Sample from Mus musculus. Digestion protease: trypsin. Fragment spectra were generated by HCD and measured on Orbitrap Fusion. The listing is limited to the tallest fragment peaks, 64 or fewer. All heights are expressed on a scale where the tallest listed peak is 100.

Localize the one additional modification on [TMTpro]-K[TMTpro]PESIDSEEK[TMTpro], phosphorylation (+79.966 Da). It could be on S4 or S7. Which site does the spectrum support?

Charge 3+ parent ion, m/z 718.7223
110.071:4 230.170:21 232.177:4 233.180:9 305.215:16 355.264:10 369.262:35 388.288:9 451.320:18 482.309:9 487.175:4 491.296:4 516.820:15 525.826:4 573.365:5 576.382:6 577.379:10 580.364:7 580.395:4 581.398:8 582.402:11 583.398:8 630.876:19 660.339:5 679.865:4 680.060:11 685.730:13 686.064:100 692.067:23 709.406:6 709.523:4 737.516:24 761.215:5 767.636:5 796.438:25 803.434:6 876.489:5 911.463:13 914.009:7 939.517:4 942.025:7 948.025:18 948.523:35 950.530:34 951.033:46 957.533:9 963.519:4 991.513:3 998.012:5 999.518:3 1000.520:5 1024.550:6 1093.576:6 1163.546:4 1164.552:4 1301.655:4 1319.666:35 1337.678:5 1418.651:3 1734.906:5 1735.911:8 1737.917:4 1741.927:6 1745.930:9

Compatible with y4 at 796.438, y5 at 911.463 and y6 at 1024.550: S4. Not compatible: S7. The modification resides on S4; written in full, [TMTpro]-K[TMTpro]PES[Phospho]IDSEEK[TMTpro].

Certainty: confident, 99%
Peak labels: 305.22 -> intact tag; 369.26 -> b1++; 451.32 -> y1; 482.31 -> b3++; 516.82 -> b4-H3PO4++; 573.37 -> b5-H3PO4++; 580.36 -> y2; 630.88 -> b6-H3PO4++; 660.34 -> y9-H3PO4++; 679.87 -> b6++; 686.06 -> prec-H3PO4+++; 709.41 -> y3; 709.52 -> a1; 737.52 -> b1; 796.44 -> y4; 803.43 -> b9-H3PO4++; 911.46 -> y5; 1024.55 -> y6; 1093.58 -> y7-H3PO4; 1319.67 -> y9-H3PO4